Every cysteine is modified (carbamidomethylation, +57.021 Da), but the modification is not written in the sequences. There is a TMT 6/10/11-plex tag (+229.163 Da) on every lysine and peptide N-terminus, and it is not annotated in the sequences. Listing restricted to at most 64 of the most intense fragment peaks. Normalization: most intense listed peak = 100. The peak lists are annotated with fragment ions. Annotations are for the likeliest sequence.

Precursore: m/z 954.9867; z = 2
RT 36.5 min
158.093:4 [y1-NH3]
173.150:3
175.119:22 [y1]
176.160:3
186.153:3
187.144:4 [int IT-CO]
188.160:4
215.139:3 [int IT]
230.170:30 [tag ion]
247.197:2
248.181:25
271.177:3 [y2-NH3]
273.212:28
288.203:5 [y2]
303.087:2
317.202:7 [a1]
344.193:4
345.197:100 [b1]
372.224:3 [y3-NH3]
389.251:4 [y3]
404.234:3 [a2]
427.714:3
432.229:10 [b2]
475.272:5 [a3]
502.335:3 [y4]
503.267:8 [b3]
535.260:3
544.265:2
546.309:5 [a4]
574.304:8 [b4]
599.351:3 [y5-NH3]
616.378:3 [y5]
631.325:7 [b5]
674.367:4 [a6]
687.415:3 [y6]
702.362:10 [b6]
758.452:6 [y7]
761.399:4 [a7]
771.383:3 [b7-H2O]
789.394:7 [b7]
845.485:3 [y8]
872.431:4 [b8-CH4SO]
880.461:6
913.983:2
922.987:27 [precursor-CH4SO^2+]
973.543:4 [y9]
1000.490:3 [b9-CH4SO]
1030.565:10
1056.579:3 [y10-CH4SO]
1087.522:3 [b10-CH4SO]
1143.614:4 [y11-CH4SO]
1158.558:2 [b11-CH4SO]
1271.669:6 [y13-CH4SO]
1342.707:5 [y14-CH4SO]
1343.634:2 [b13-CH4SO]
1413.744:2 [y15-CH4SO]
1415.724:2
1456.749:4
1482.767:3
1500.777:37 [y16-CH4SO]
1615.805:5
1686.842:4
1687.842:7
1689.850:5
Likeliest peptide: N[Deamidated]SAAGASM[Oxidation]QSAANITLR
Chance of being right: 99%
PTMs: deamidation on N1 and oxidation on M8; Molecular formula: C74[13C]4H134N23[15N]O29S; Calculated monoisotopic mass: 1907.9574 Da; Mass error: +0.8 ppm; Backbone bonds with an ion: 16 of 16; Species: Plasmodium falciparum; Observed mass: 1907.959 Da

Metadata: Source organism: Plasmodium falciparum. Live parasite cells treated with SC83288 dose series or DMSO, heat challenged, soluble proteins digested, TMT labelled (DMSO TMT131, highest dose TMT126), pooled, high-pH reversed-phase fractionated into 20 fractions, analysed on Q Exactive. Sample details: run type: fraction series; material: live cells; treatment: SC83288 dose series and vehicle (DMSO); thermal challenge temperature: 37 °C; TMT channels: 10-point SC83288 concentration range and DMSO; fraction: 8. Enzymatic digestion was performed using trypsin. Peptides were fragmented with HCD and the spectra were recorded on Q Exactive.